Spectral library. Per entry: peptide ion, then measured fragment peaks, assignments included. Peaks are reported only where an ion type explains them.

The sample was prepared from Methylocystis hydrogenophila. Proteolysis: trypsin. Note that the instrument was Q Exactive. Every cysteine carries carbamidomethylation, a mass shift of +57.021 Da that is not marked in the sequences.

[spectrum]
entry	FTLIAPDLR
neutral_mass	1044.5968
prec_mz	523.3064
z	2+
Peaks
86.0971|999 <imm L/I>
288.2029|718 <y2>
571.3200|633 <y5>
684.4042|538 <y6>
120.0810|497 <imm F>
797.4883|475 <y7>
231.1129|411 <b2-H2O>
344.1972|364 <b3-H2O>
221.1286|355 <a2>
500.2826|260 <y4>
249.1234|250 <b2>
199.1806|234 <int. LI-CO>
175.1192|141 <y1>
227.1756|117 <int. LI>
215.1390|95 <int. TL>
187.1441|90 <int. TL-CO>
362.2080|65 <b3>
898.5308|57 <y8>
185.1284|48 <int. IA>
483.2580|47 <y4-NH3>
201.1230|46 <int. DL-CO>
386.2002|35 <y3-NH3>
74.0609|32 <imm T>
229.1186|30 <int. DL>
Confidence: secure

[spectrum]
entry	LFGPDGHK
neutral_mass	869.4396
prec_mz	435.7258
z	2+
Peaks
86.0971|999 <imm L/I>
610.2950|655 <y6>
233.1649|644 <a2>
120.0810|591 <imm F>
757.3615|144 <y7>
261.1602|129 <b2>
84.0814|117 <imm K-NH3>
553.2711|110 <y5>
341.1930|106 <y3>
592.2854|100 <y6-H2O>
379.1845|96 <y7(2+)>
147.1128|84 <y1>
129.1023|83 <y1-H2O>
110.0717|71 <imm H>
277.1393|65 <y5(2+)>
305.6509|63 <y6(2+)>
70.0657|54 <imm P>
195.0880|34 <int. GH>
284.1724|33 <y2>
130.0864|18 <y1-NH3>
Confidence: secure

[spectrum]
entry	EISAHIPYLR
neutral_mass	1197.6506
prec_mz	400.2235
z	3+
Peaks
548.3190|999 <y4>
296.1353|513 <int. SAH>
86.0971|494 <imm L/I>
110.0716|334 <imm H>
661.4025|248 <y5>
478.7693|215 <y8(2+)>
215.1389|176 <a2>
223.1555|162 <int. HI-CO>
175.1190|143 <y1>
84.0451|134 <imm E-H2O>
251.1502|129 <int. HI>
409.2186|111 <int. ISAH>
451.2667|101 <y3>
278.1248|99 <int. SAH-H2O>
209.1033|93 <int. AH>
288.2026|79 <y2>
274.6631|69 <y4(2+)>
520.2517|65 <b5-H2O>
225.1231|64 <b2-H2O>
435.2539|50 <y7(2+)>
531.2953|47 <y4-NH3>
798.4611|43 <y6>
322.1868|43 <int. AHI>
102.0553|39 <a1>
261.1237|37 <int. PY>
136.0761|34 <imm Y>
271.1764|28 <y2-NH3>
233.1284|23 <int. PY-CO>
633.3393|22 <b6-H2O>
312.1566|21 <b3-H2O>
Confidence: secure

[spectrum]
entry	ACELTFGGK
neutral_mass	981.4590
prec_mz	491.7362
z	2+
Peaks
751.3981|999 <y7>
622.3557|679 <y6>
232.0750|624 <b2>
509.2718|552 <y5>
204.0802|482 <a2>
261.1557|481 <y3>
408.2242|441 <y4>
456.2176|271 <y8(2+)>
733.3875|226 <y7-H2O>
290.0804|206 <int. CE>
361.1173|201 <b3>
447.2138|180 <y8-H2O(2+)>
204.1344|175 <y2>
129.1024|164 <y1-H2O>
133.0429|148 <imm C(cam)>
102.0555|141 <imm E>
86.0970|132 <imm L/I>
262.0852|112 <int. CE-CO>
84.0814|93 <imm K-NH3>
147.1127|89 <y1>
911.4354|87 <y8>
120.0807|69 <imm F>
326.1707|68 <int. ELT-H2O>
604.3466|50 <y6-H2O>
344.1822|50 <int. ELT>
403.1628|48 <int. CEL>
186.1234|42 <y2-H2O>
Confidence: secure

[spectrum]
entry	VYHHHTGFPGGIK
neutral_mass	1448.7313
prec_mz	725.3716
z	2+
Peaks
913.4884|999 <y9>
400.1978|981 <b3>
471.2924|757 <y5>
110.0716|676 <imm H>
1050.5485|675 <y10>
594.3069|623 <y11(2+)>
776.4297|502 <y8>
275.1247|370 <int. HH>
979.4503|362 <b8>
595.7792|334 <b11(2+)>
509.2618|327 <a4>
525.7773|320 <y10(2+)>
675.3862|281 <y7>
716.3677|274 <precursor-H2O(2+)>
147.1127|271 <y1>
537.2561|261 <b4>
130.0862|196 <y1-NH3>
129.1024|185 <y1-H2O>
675.8400|177 <y12(2+)>
674.3123|155 <b5>
1190.5424|139 <b11>
247.1307|136 <int. HH-CO>
895.4744|135 <y9-H2O>
382.1862|130 <b3-H2O>
585.3022|121 <y11-H2O(2+)>
951.4584|120 <a8>
235.1440|114 <a2>
325.1876|113 <int. PGGI>
646.3200|113 <a5>
317.2184|104 <y3>
212.1021|101 <int. PGG>
775.3641|87 <b6>
516.7737|81 <y10-H2O(2+)>
1187.6061|80 <y11>
260.1970|79 <y2>
Confidence: secure